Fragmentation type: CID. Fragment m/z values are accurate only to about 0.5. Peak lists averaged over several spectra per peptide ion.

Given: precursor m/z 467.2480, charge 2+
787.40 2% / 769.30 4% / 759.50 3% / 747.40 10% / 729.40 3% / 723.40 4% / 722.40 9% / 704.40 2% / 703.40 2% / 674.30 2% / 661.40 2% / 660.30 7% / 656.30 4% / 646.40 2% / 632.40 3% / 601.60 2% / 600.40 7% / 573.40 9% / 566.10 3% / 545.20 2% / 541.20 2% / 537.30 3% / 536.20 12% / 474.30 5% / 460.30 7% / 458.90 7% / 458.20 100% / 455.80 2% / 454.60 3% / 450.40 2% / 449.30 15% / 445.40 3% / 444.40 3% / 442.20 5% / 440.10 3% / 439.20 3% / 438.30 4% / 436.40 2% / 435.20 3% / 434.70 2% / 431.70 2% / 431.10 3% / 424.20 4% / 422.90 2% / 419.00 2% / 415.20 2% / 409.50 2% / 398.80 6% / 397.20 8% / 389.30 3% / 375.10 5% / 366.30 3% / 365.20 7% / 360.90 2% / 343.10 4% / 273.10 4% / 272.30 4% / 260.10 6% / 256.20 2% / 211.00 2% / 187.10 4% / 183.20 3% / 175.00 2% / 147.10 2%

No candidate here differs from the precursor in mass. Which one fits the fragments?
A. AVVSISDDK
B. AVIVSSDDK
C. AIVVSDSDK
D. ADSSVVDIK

Choice D (ADSSVVDIK). Matched ions (b and y): 3 for A, 3 for B, 4 for C and 13 for D.

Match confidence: 99%
Fragment ions: parent-H2O^2 = 458.20, y7 = 747.40, y5 = 573.40, b5 = 460.30, y6 = 660.30, y2 = 260.10, y3 = 375.10, y4 = 474.30, b5-H2O = 442.20, b7-H2O = 656.30, b4-H2O = 343.10, b2 = 187.10, b8-H2O = 769.30, y7-H2O = 729.40, b7 = 674.30, b8 = 787.40, b6-H2O = 541.20, y1 = 147.10, y6 isotope = 661.40